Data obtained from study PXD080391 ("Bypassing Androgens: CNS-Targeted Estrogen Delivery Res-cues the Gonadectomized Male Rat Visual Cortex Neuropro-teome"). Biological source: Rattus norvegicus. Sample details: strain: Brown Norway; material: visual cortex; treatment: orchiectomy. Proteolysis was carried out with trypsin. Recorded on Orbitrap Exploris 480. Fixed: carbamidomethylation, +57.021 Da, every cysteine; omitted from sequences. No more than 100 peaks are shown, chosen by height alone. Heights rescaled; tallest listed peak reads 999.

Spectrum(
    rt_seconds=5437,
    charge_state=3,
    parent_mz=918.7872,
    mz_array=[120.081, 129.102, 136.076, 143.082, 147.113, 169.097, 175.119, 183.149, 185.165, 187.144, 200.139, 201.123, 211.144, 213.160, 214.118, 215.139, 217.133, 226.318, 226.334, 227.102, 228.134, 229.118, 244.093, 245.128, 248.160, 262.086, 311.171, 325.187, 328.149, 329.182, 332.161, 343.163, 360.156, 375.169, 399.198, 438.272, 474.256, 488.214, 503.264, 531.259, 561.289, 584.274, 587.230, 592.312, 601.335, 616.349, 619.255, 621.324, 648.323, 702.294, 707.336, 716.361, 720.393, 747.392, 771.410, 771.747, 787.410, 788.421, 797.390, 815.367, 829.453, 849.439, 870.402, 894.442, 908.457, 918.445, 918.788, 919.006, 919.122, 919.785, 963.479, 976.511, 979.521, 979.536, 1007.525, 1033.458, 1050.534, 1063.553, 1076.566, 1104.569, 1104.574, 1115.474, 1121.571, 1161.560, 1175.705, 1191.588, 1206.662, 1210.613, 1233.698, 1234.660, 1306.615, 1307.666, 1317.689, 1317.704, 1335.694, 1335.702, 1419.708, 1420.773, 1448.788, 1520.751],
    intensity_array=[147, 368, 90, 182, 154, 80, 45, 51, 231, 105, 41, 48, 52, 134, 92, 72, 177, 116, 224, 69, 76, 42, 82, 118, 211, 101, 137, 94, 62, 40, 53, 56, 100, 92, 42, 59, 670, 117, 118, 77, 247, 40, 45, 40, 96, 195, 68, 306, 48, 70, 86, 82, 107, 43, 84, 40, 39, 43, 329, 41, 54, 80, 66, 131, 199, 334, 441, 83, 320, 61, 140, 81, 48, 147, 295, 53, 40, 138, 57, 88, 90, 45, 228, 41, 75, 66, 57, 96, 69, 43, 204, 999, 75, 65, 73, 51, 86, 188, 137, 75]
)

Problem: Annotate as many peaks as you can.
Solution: 474.256: y4; 918.788: precursor^3; 129.102: y1-18; 919.122: precursor^3 13C; 621.324: y5; 248.160: y2; 1306.615: y11; 616.349: b5; 147.113: y1; 120.081: F immonium; 963.479: y8; 503.264: b4; 488.214: internal PFDQ; 720.393: y6; 360.156: internal PFD; 375.169: internal NM[Oxidation]I; 1419.708: y12; 716.361: b12-17^2; 849.439: y7; 1520.751: y13; 619.255: internal PFDQM; 1191.588: y10; 328.149: internal PET; 1076.566: y9; 343.163: internal DLN; 229.118: y4-17^2

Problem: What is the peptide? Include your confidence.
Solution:
#1 IKNM[Oxidation]IPFDQMTIDDLNEVFPETK (99%)

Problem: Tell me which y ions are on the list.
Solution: y1, y2, y4, y5, y6, y7, y8, y9, y10, y11, y12 and y13.

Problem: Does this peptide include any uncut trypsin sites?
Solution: No cut occurred after K2, so the count is 1.